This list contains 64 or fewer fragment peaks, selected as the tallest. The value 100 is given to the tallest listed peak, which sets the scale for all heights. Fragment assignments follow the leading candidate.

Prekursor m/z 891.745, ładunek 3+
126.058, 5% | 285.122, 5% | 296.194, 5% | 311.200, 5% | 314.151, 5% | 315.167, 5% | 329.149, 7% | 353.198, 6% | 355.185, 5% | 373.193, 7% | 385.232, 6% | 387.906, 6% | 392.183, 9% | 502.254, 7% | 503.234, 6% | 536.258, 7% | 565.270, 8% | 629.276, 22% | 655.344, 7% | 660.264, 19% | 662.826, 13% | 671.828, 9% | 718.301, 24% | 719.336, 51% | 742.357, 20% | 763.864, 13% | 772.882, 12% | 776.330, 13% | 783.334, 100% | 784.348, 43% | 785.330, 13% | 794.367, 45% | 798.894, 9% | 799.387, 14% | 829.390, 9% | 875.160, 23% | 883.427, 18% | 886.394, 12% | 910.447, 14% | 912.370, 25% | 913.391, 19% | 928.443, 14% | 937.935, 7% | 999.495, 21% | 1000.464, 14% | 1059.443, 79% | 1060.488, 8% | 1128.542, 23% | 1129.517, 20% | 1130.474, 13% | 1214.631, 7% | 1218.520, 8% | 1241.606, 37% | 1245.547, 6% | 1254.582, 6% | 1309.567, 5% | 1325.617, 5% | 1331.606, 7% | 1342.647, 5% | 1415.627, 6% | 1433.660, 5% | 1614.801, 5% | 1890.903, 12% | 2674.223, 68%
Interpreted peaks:
783.33,y7
912.37,y8 +E
1059.44,y9 +F
1130.47,y10 +A
629.28,b5
742.36,b6 +L
829.39,b7 +S
928.44,b8 +V
999.50,b9 +A
1128.54,b10 +E
1241.61,b11 +I
1342.65,b12 +T
671.83,b12 2+
1614.80,b15 +NSA
1890.90,b17 +FE
719.34,y7-CH4SO
910.45,b8-H2O
1325.62,b12-NH3
662.83,b12-H2O 2+
763.86,b14-NH3 2+
798.89,b15-H2O 2+
799.39,b15-NH3 2+
Suggested sequence: AYHEQLSVAEITNSAFEPSSM[Oxidation]M[Oxidation]AK (very strong)
Modified residues: oxidation on M21 and oxidation on M22 | Elemental formula: C114H177N29O41S2 | Monoisotopic mass: 2672.2098 Da | Intensity explained: 50% | Cleavages seen: 12 of 23 | Measured neutral mass: 2672.213 Da | Stretches of unproven order: A1-Q5, N13-S14, P18-K24

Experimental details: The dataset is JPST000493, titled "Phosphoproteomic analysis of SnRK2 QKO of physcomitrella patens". Phosphopeptide analysis by LC-MS/MS on a TripleTOF 5600; identification with Mascot and label-free quantification with Skyline. Conditions of this sample: organism: Physcomitrella patens. Peptides were produced with trypsin as the protease. The instrument was TripleTOF 5600.